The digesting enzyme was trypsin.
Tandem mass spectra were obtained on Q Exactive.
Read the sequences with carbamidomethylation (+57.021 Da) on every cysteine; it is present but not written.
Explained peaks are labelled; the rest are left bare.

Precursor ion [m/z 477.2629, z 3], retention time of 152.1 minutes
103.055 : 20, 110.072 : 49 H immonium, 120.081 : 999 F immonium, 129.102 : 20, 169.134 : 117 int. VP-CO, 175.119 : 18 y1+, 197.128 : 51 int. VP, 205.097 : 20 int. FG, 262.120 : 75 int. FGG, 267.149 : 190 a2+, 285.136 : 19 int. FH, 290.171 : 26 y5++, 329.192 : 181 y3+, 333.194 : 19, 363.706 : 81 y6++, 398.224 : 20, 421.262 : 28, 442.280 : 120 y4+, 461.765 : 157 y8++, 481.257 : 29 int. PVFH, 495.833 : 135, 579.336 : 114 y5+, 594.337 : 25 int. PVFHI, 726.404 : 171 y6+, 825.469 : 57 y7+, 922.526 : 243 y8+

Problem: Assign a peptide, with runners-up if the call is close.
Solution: FFGGVPVFHIPGR
How sure: 0.99
Lower-ranked matches: none

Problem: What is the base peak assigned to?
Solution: That's F immonium at m/z 120.081, in other words the immonium ion of phenylalanine.